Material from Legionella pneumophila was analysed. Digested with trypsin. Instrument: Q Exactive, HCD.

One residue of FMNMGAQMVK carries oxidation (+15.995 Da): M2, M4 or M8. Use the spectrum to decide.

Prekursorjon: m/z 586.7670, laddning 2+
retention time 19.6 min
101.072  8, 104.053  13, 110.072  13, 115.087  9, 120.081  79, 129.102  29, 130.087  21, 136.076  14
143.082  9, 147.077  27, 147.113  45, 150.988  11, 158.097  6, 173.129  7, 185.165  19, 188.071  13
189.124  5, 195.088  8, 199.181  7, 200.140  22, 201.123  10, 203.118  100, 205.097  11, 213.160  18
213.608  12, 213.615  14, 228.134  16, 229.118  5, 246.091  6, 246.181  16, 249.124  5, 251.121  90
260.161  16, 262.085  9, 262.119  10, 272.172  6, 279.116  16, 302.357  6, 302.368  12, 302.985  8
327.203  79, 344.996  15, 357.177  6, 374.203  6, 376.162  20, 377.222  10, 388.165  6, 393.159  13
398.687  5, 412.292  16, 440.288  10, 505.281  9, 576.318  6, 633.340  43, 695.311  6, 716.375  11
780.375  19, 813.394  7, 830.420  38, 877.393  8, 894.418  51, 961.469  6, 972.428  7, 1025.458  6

It sits on M4: FMNM[+15.9949]GAQMVK. Ion(s) b2 at 279.116, y7 at 780.375 and y8 at 894.418: match for M4, no match for M2. The ions y3 at 377.222, y4 at 505.281 and y6 at 633.340 fit M4 and not M8.

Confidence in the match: 99%
Peaks accounted for:
* 101.072 = Imm-Q
* 104.053 = Imm-M
* 120.081 = Imm-F
* 129.102 = y1-H2O
* 130.087 = y1-NH3
* 147.113 = y1
* 246.181 = y2
* 251.121 = a2
* 279.116 = b2
* 377.222 = y3
* 388.165 = int. GAQM
* 393.159 = b3
* 505.281 = y4
* 576.318 = y5
* 633.340 = y6
* 716.375 = y7-CH4SO
* 780.375 = y7
* 830.420 = y8-CH4SO
* 877.393 = y8-NH3
* 894.418 = y8
* 1025.458 = y9